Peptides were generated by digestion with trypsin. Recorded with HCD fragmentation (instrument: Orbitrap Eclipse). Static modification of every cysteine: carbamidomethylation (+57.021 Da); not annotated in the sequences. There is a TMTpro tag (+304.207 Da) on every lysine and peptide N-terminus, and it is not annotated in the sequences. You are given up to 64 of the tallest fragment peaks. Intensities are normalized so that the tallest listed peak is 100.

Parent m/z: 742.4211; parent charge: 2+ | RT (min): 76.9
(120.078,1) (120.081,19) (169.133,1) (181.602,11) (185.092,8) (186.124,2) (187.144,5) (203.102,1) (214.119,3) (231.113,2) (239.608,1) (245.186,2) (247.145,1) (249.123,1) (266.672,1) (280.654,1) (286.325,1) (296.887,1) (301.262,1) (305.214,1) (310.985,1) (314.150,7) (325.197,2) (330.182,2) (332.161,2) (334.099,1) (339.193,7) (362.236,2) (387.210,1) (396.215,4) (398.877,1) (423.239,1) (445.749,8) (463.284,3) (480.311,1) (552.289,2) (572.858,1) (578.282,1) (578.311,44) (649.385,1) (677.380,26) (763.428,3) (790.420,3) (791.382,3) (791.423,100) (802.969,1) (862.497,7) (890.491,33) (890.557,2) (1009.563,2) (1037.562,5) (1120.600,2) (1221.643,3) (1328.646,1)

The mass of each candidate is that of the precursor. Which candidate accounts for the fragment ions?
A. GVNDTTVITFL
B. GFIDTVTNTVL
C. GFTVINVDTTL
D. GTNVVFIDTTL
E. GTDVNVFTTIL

The answer is E, GTDVNVFTTIL.

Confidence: very strong, 99%
Fragment matches:
120.081 → imm. F
185.092 → internal TT-H2O
186.124 → internal VN-CO
203.102 → internal TT
214.119 → internal VN
231.113 → internal FT-H2O
245.186 → y2
247.145 → internal VF
249.123 → internal FT
305.214 → whole tag
362.236 → b1
463.284 → b2
578.311 → b3
649.385 → a4
677.380 → b4
763.428 → a5
791.423 → b5
862.497 → a6
890.491 → b6
1009.563 → a7
1037.562 → b7
1120.600 → b8-H2O
1221.643 → b9-H2O